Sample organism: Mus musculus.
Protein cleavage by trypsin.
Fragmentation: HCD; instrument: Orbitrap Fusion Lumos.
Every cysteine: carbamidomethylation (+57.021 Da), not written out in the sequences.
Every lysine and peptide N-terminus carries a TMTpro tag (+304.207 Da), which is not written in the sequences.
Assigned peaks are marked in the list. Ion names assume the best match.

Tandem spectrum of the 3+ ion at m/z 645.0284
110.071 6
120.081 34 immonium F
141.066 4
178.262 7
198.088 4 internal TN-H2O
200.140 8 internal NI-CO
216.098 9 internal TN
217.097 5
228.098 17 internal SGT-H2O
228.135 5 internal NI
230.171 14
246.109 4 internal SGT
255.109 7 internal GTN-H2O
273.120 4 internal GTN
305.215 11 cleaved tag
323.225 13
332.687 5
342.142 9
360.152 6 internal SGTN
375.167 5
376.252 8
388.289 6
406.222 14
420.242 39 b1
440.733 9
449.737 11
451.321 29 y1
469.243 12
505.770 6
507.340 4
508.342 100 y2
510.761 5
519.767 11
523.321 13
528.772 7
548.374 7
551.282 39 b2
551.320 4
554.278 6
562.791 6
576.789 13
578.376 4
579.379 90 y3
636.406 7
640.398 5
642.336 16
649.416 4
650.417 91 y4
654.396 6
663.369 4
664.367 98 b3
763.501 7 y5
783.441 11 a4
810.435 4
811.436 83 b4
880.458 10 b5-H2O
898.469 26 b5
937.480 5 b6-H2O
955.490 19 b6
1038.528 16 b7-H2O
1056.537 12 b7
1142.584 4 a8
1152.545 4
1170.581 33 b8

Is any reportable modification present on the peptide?
Modified: yes (deamidation on N1).

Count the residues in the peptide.
Its length is 13 residues.

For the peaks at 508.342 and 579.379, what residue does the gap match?
Gap 71.037: alanine (A), residue mass 71.037.

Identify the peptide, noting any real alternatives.
N[Deamidated]MLFSGTNIAAGK (confidence 0.99)

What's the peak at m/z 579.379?
m/z 579.379 is due to y3, that is, the last 3 residues (AGK), charge 1+.